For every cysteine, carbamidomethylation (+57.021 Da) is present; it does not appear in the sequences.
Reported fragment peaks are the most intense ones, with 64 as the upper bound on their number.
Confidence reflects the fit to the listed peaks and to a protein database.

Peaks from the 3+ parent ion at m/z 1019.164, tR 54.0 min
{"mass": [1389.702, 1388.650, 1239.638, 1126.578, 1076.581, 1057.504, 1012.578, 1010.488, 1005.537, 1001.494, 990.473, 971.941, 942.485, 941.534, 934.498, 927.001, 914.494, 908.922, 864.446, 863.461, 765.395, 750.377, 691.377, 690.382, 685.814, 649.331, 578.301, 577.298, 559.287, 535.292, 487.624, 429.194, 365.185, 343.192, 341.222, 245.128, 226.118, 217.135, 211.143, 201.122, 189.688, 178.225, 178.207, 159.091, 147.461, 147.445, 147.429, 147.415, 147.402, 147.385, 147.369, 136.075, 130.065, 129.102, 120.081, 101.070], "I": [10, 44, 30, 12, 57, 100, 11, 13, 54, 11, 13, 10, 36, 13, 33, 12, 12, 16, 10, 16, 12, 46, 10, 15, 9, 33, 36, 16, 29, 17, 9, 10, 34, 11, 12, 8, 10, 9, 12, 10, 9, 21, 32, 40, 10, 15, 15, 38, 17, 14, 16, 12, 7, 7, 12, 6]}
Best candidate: DLAARAMNVDPSFWNQYAAAITNGLAM(ox)K (0.90)
Mods: oxidation on M27
Explained intensity: 57%
Cleavages seen: 12 of 27
Residues the ladder does not order: D1-V9, P11-F13, W14-Q16, G24-L25, A26-K28
Assigned peaks: y3 at 365.185 | y5 at 535.292 | y6 at 649.331 | y7 at 750.377 | y8 at 863.461 | y9 at 934.498 | y10 at 1005.537 | y11 at 1076.581 | y12 at 1239.638 | b9 at 942.485 | b10 at 1057.504 | b13 at 1388.650 | b16++ at 908.922 | y1-H2O at 129.102 | y10-CH4SO at 941.534 | y11-CH4SO at 1012.578 | a2 at 201.122 | a9 at 914.494 | Imm-Q at 101.070 | Imm-F at 120.081 | Imm-Y at 136.075 | Imm-W at 159.091

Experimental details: Sample details: run type: standard; material: synthetic tryptic peptide pool. How were the spectra acquired? On Orbitrap Fusion ETD, using HCD. Source: synthetic peptides.